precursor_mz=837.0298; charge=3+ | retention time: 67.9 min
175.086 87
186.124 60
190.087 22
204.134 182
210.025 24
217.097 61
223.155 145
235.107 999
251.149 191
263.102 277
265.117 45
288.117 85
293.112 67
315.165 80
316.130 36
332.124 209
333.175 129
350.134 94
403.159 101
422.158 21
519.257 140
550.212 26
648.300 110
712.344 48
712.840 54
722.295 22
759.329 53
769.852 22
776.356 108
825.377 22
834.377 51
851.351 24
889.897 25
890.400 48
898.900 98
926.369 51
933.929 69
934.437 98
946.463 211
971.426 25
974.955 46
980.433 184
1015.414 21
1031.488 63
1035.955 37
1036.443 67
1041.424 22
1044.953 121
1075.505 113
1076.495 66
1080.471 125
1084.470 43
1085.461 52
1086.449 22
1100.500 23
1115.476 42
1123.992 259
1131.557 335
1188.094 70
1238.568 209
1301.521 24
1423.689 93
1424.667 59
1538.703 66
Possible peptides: {"DFSAEYEEDGKYEGLQEWEGK": "99%"}
Precursor mass error: +2.8 ppm; Explained intensity: 74%; Backbone bonds with an ion: 16 of 20; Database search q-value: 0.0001; Organism: Homo sapiens
Annotation:
y2 204.134
y3 333.175
y4 519.257
y5 648.300
y6 776.356
y8 946.463
y9 1075.505
y10 1238.568
y12 1423.689
y12++ 712.344
y13 1538.703
y13++ 769.852
y14++ 834.377
y15++ 898.900
y16++ 980.433
y17++ 1044.953
y18++ 1080.471
y19++ 1123.992
b2 263.102
b3 350.134
b5 550.212
y2-H2O 186.124
y3-H2O 315.165
y6-NH3 759.329
y14-H2O++ 825.377
y15-H2O++ 889.897
y16-H2O++ 971.426
y17-H2O++ 1035.955
y17-NH3++ 1036.443
y19-NH3++ 1115.476
b3-H2O 332.124
b4-H2O 403.159
a2 235.107
internal EY-CO 265.117
internal SAE 288.117
internal EY 293.112
internal EW 316.130
internal EYE 422.158
y12++ 13C 712.840
y15-H2O++ 13C 890.400

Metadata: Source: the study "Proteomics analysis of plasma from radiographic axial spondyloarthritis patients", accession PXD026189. The sample under study is from Homo sapiens. Sample conditions: material: depleted plasma; time: baseline; treatment: none (pre-treatment); clinical group: axial spondyloarthritis, responder. Proteins were subjected to digestion with trypsin. Spectra were acquired on Q Exactive HF.